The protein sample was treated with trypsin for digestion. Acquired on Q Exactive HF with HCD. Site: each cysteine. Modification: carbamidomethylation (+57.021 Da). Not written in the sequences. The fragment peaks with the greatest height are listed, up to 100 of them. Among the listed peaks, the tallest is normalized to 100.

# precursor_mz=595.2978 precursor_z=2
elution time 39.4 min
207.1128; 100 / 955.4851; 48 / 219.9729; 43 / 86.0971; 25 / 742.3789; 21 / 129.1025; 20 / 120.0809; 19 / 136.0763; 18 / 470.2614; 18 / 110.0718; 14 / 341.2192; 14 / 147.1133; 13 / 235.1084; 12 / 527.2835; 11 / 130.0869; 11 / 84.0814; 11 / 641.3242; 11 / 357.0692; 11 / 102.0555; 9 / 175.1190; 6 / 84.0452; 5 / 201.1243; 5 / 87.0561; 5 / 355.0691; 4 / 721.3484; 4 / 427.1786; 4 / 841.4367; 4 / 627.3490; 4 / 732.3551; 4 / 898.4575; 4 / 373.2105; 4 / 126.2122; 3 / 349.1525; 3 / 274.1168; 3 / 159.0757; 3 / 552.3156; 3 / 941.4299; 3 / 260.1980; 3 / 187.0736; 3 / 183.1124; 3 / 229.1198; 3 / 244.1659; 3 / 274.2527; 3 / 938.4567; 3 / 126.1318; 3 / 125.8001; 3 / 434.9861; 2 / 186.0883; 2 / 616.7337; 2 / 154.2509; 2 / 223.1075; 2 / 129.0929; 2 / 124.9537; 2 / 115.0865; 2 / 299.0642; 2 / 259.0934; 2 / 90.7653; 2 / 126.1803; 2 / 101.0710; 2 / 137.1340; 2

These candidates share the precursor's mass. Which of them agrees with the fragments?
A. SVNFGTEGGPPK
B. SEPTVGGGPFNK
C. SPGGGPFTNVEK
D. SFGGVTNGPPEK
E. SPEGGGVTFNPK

(D)

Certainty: 99%
What each peak is: 84.0452 E-18 immonium, 84.0814 K-17 immonium, 87.0561 N immonium, 102.0555 E immonium, 120.0809 F immonium, 129.1025 y1-18, 130.0869 y1-17, 147.1133 y1, 183.1124 int VT-18, 201.1243 int VT, 207.1128 a2, 235.1084 b2, 274.1168 b3-18, 349.1525 b4, 373.2105 y3, 470.2614 y4, 527.2835 y5, 641.3242 y6, 742.3789 y7, 841.4367 y8, 898.4575 y9, 938.4567 y10-17, 955.4851 y10